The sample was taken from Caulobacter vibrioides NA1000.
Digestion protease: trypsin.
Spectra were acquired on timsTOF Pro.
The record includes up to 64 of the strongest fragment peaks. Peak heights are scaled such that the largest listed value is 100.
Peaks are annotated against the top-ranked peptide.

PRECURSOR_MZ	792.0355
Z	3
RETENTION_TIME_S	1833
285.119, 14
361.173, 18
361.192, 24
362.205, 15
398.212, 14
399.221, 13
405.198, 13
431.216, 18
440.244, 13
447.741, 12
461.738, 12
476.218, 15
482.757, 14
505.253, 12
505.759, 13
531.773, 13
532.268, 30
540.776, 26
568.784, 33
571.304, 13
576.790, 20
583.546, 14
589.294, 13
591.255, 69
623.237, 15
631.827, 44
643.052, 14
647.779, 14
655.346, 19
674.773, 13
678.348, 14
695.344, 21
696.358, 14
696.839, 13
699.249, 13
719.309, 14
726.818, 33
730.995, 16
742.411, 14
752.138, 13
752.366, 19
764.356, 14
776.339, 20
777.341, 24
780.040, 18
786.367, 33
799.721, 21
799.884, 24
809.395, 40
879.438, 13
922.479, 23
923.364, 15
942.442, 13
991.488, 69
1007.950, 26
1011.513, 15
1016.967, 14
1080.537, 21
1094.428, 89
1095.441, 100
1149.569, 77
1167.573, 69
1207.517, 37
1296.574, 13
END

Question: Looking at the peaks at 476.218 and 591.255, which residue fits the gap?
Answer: A difference of 115.037 is observed; it matches aspartate (D), residue mass 115.027.

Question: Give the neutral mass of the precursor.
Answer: 2373.085 Da, calculated as (m/z − 1.00728) × 3.

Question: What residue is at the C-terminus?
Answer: The residue is arginine (R).

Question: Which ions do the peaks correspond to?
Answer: 361.19 y2, 476.22 y3, 591.26 y4, 719.31 y5, 776.34 y6, 923.36 y7, 1094.43 y9, 1207.52 y10, 647.78 y11²⁺, 726.82 y13²⁺, 695.34 b7, 752.37 b8, 809.40 b9, 405.20 b9²⁺, 922.48 b10, 461.74 b10²⁺, 505.25 b11²⁺, 1080.54 b12, 540.78 b12²⁺, 1167.57 b13, 799.88 b17²⁺, 674.77 y12-NH3²⁺, 991.49 b11-H2O, 531.77 b12-H2O²⁺, 532.27 b12-NH3²⁺, 1149.57 b13-H2O, 631.83 b14-H2O²⁺, 786.37 precursor-NH3³⁺, 505.76 b11²⁺ 13C, 1095.44 y9 13C

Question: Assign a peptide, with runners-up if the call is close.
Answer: SHTVAAQGGISASLGNM(ox)GQDDWR (0.99)